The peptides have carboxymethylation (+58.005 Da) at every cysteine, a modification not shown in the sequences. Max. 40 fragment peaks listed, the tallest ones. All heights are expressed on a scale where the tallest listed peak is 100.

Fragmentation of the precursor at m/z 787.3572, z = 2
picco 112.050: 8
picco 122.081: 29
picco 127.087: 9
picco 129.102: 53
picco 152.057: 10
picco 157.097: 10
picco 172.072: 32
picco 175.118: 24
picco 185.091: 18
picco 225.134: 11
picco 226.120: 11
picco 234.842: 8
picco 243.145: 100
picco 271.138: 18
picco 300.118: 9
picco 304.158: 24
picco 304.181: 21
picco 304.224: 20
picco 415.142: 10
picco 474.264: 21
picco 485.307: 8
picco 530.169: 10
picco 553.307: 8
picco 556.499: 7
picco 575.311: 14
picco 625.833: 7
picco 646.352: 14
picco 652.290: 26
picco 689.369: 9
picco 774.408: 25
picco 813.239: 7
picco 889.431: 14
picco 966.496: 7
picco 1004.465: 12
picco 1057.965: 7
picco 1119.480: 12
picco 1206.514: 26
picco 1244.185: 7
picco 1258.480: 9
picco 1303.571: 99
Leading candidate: GGGVPSDDDQATGLER - 99%
Modifications: none
Calculated monoisotopic mass: 1572.7016 Da
Share of listed intensity explained: 74%
Backbone bonds with an ion: 12 of 15
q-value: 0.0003
Species: Callithrix jacchus
Neutral mass: 1572.700 Da
Cleavage: one end was not made by the enzyme
Stretches of unproven order: G13-L14
What each peak is: y1 175.118; y2 304.158; y4 474.264; y5 575.311; y6 646.352; y7 774.408; y8 889.431; y9 1004.465; y10 1119.480; y11 1206.514; y12 1303.571; y12^2 652.290; b3 172.072; b4 271.138; a4 243.145; internal-GV-28 129.102; internal-GV 157.097; internal-PS 185.091; internal-PSD 300.118; internal-PSDD 415.142; internal-PSDDD 530.169

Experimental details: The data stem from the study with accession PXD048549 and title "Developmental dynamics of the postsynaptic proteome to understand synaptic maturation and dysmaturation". Organisms in this study: Callithrix jacchus and Mus musculus. Recorded for this sample: health: normal; time: adult; extract: postsynaptic density fraction. Enzyme: trypsin. Acquired on Q Exactive HF-X with HCD.